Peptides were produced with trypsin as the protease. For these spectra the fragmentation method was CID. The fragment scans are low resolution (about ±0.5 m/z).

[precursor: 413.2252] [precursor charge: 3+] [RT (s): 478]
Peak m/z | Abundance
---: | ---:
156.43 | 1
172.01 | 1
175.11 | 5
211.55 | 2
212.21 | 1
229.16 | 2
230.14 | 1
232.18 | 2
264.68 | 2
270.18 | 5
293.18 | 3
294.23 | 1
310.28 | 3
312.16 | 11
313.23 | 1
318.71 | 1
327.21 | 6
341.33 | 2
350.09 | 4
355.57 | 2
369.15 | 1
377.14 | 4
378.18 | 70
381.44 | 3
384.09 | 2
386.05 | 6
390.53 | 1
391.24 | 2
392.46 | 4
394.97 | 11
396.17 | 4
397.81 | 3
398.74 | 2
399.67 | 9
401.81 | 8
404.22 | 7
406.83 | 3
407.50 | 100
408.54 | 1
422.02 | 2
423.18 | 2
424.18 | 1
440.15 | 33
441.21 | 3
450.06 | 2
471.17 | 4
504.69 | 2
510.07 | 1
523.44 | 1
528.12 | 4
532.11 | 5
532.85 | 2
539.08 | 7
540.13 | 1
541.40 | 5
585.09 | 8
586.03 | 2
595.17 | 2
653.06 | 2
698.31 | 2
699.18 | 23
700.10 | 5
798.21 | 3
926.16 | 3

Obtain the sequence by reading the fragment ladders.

The 3+ precursor at m/z 413.2252 corresponds to a neutral mass of 1236.654 Da.

y series | from C-terminus | start H2O + H+ (19.018):
y1 175.11: +156.09 = R
y2 312.16: +137.05 = H
y3 440.15: +127.99 = Q
y4 539.08: +98.93 = V
From the last y ion up to MH+: 698.58 = unidentified residues

b ions read from the N-terminal end; the starting point is a proton (1.007):
b(n) 471.17: +470.16 = maybe L/I + Q, after taking off the terminal +229.16; order not shown
b(n) 528.12: +56.95 = G
b(n) 585.09: +56.97 = G
b(n) 699.18: +114.09 = N
b(n) 798.21: +99.03 = V
From the last b ion to the whole peptide (MH+, less water): 421.44 = unidentified residues

Sequence with mass gaps: {470.16}GGNVQHR.

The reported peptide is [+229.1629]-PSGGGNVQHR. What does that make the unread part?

470.16 Da is [+229.1629]-PSG, whose residues add up to 470.269.
Calculated mass 1236.653 Da; observed 1236.654 Da.

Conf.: high
Peak labels: y1 (175.11), b5²⁺ (293.18), y2 (312.16), b6²⁺ (350.09), y6²⁺ (355.57), b7²⁺ (399.67), p-H2O³⁺ (407.50), y3 (440.15), y3 isotope (441.21), b3 (471.17), b4 (528.12), b9²⁺ (532.11), y4 (539.08), y4 isotope (540.13), b5 (585.09), b5 isotope (586.03), b6 (699.18), b6 isotope (700.10), b7 (798.21)